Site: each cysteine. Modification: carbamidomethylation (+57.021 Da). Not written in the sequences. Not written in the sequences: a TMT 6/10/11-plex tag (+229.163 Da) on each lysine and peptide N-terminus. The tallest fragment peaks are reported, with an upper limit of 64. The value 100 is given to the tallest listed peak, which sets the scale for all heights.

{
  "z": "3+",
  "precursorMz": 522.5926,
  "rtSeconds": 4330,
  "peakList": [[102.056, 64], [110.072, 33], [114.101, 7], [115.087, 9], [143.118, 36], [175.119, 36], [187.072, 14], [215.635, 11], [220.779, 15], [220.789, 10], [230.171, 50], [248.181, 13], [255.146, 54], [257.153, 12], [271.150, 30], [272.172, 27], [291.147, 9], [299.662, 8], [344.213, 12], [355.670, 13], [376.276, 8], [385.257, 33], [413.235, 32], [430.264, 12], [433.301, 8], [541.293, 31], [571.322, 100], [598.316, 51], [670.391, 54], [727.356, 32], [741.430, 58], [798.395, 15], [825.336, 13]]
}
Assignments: 175.119 [y1 +R] | 272.172 [y2 +P] | 385.257 [y3 +L] | 571.322 [y5 +GE] | 670.391 [y6 +V] | 741.430 [y7 +A] | 344.213 [b2 +GG] | 825.336 [b6] | 255.146 [y2-NH3] | 413.235 [b3-H3PO4] | 541.293 [b4-H3PO4] | 598.316 [b5-H3PO4] | 727.356 [b6-H3PO4] | 798.395 [b7-H3PO4] | 187.072 [int. GE] | 102.056 [immonium E] | 230.171 [cleaved tag]
Possible sequences:
  GGS[Phospho]QGEAVGELPR [very strong]
PTMs: phosphorylation on S3 | Elemental formula: C59[13C]4H106N18[15N]O25P | Precursor error: +7.0 ppm | Explained intensity: 74% | Protein: 2',3'-cyclic-nucleotide 3'-phosphodiesterase (Cnp, P16330) | Position in protein: 356-368 | Protein's organism: Mus musculus | Precursor neutral mass: 1564.756 Da | Order not fixed by the main ion series: G1-G2, S3-E6, G9-E10

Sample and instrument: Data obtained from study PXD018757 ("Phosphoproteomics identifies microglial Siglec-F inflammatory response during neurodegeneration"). Species of origin: Mus musculus. Sample details: method: TMT labelled, phosphopeptide enrichment, LC-MS/MS. Protein digestion was performed with trypsin. Fragmentation mode: HCD.